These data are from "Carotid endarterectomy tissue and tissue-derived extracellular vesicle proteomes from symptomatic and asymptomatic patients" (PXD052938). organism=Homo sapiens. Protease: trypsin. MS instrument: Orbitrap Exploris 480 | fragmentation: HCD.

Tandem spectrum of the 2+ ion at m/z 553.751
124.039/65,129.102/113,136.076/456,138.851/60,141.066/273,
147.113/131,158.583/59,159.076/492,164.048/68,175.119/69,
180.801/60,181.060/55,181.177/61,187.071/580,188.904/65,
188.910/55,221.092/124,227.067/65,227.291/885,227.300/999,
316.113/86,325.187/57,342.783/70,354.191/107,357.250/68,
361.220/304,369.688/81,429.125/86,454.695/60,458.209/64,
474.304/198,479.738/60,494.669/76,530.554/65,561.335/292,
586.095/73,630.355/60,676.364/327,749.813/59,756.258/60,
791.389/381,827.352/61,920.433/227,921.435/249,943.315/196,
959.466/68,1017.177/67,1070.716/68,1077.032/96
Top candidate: GEEDN[+0.9840]SLSVR (99%)
PTMs: deamidation on N5
Chemical formula: C43H71N13O21
Calculated monoisotopic mass: 1105.4887 Da
Share of listed intensity explained: 38%
Backbone bonds with an ion: 7 of 9
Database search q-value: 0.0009
Source protein: CD82 antigen (CD82, P27701)
Precursor neutral mass: 1105.487 Da
Stretches of unproven order: G1-E2, S8-V9
Peak assignments:
| m/z | ion |
|---|---|
| 159.076 | a_2 |
| 175.119 | y_1 |
| 187.071 | b_2 |
| 316.113 | b_3 |
| 361.220 | y_3 |
| 474.304 | y_4 |
| 561.335 | y_5 |
| 676.364 | y_6 |
| 791.389 | y_7 |
| 920.433 | y_8 |
| 921.435 | y_8 M+1 |